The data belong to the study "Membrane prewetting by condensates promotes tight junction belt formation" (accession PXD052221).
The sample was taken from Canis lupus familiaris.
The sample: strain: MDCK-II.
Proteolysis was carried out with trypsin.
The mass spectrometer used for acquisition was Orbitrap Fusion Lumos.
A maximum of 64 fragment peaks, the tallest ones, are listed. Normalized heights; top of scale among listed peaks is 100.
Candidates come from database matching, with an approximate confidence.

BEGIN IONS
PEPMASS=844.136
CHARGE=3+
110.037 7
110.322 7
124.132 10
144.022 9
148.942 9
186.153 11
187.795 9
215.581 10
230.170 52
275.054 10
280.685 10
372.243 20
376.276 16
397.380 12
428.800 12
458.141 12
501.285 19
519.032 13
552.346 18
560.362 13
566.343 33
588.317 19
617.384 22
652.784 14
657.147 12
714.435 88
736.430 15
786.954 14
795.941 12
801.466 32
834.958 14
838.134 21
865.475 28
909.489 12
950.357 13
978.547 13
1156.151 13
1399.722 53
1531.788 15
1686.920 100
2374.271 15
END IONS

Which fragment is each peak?
376.276 y1; 560.362 y3; 280.685 y3++; 617.384 y4; 714.435 y5; 801.466 y6; 1399.722 y12; 372.243 b2; 501.285 b3; 588.317 b4; 566.343 b7++; 736.430 b11++; 865.475 b13++; 838.134 p-H2O+++; 230.170 cleaved tag

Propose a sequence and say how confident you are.
[+229.1629]-AAESVSK[+229.1629]PGVSEESPGPSK[+229.1629]
Estimated probability: 0.99

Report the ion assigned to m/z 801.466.
m/z 801.466 is identified as y6, representing the last 6 residues (SPGPSK), charge 1+.

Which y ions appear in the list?
y1, y3, y4, y5, y6 and y12.

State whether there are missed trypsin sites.
Zero missed sites.